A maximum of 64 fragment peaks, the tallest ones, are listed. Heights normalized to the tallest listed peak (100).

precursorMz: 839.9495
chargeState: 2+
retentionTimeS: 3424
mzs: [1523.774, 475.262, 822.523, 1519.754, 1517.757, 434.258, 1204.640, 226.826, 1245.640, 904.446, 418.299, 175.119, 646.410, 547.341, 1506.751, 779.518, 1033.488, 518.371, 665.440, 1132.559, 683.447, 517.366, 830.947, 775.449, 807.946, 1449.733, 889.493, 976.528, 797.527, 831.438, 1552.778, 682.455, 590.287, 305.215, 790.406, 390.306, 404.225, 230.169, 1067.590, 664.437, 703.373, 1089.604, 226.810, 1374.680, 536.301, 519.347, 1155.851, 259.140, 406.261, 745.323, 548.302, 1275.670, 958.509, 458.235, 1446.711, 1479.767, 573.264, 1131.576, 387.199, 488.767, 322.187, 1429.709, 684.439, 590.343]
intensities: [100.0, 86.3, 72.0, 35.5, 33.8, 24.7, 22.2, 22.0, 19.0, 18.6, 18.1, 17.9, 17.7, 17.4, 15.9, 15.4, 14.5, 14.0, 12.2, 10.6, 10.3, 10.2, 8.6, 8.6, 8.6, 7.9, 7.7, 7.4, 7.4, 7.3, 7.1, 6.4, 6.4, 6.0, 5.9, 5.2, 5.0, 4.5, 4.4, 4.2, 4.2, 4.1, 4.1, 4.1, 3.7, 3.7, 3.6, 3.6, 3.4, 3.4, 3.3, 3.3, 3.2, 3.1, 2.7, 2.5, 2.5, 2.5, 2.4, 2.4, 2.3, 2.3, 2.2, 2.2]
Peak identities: 175.119 y1 +R, 404.225 y4 +GAT, 475.262 y5 +A, 590.287 y6 +D, 703.373 y7 +L, 790.406 y8 +S, 904.446 y9 +N, 1033.488 y10 +E, 1132.559 y11 +V, 1245.640 y12 +L, 434.258 b1 +(tmtpro)-E, 547.341 b2 +L, 646.410 b3 +V, 775.449 b4 +E, 889.493 b5 +N, 976.528 b6 +S, 1089.604 b7 +L, 1204.640 b8 +D, 1275.670 b9 +A, 259.140 y2-NH3, 387.199 y4-NH3, 458.235 y5-NH3, 573.264 y6-NH3, 958.509 b6-H2O, 406.261 a1, 519.347 a2, 830.947 prec-H2O^2, 831.438 prec-NH3^2, 305.215 whole tag
Top candidate: (tmtpro)-ELVENSLDAGATR
Probability correct: 0.60
Other candidates: (tmtpro)-ELVENSIDAGATR (confidence 0.35)
Neutral mass: 1677.884 Da

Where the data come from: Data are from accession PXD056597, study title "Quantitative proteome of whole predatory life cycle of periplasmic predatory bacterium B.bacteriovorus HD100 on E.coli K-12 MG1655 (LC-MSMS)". Sample origin: Bdellovibrio bacteriovorus HD100. Recorded for this sample: strain: HD100 and K-12 MG1655; material: cell pellet; genotype: wild type; medium: Ca/HEPES buffer. Protein cleavage by trypsin. Mass spectrometer: Orbitrap Fusion Lumos.